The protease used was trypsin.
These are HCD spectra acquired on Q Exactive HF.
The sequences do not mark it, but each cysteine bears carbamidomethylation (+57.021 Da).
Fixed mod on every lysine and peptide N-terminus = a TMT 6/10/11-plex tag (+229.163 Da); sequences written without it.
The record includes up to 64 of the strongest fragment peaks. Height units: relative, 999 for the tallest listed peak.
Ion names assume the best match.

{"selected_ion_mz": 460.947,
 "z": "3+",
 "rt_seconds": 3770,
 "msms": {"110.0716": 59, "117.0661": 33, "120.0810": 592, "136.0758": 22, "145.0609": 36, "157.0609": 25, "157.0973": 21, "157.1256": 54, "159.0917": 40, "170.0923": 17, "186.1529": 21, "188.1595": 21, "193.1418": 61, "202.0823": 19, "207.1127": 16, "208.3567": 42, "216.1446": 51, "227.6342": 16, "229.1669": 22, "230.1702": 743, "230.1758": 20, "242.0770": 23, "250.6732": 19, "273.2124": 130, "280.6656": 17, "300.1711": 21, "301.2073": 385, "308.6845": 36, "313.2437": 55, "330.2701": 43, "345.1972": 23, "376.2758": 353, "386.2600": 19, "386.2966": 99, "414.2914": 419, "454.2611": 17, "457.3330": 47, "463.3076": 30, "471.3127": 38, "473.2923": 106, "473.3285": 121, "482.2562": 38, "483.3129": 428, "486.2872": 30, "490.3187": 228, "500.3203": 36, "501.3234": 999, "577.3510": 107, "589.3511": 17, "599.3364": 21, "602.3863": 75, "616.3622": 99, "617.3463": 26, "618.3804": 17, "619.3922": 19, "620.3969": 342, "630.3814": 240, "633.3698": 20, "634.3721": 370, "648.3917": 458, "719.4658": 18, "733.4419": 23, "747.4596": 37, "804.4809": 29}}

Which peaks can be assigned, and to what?
376.2758 is y1+ | 490.3187 is y2+ | 577.3510 is y3+ | 634.3721 is y4+ | 733.4419 is y5+ | 301.2073 is b1+ | 414.2914 is b2+ | 501.3234 is b3+ | 648.3917 is b4+ | 747.4596 is b5+ | 804.4809 is b6+ | 473.2923 is y2-NH3+ | 280.6656 is y3-NH3++ | 616.3622 is y4-H2O+ | 617.3463 is y4-NH3+ | 308.6845 is y4-H2O++ | 483.3129 is b3-H2O+ | 630.3814 is b4-H2O+ | 273.2124 is a1+ | 386.2966 is a2+ | 473.3285 is a3+ | 620.3969 is a4+ | 719.4658 is a5+ | 117.0661 is int(GS-CO) | 145.0609 is int(GS) | 157.0973 is int(VG) | 202.0823 is int(SN) | 120.0810 is imm F | 230.1702 is intact tag

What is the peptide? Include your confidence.
AISFVGSNK, probability 0.99